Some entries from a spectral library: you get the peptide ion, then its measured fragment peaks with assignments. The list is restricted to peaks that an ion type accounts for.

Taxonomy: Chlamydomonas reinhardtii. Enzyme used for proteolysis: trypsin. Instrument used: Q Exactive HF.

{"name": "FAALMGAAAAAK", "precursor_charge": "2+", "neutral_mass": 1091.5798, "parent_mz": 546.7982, "peak_list": [[120.081,240,"immonium F"],[129.102,117,"y1-18"],[147.113,67,"y1"],[191.118,217,"a2"],[218.150,67,"y2"],[219.113,400,"b2"],[256.163,66,"int. AAL"],[289.185,122,"y3"],[290.149,329,"b3"],[331.142,63,"int. MGAA"],[559.320,803,"y7"],[690.360,999,"y8"],[803.449,514,"y9"],[874.479,489,"y10"]]}
Certainty: 99%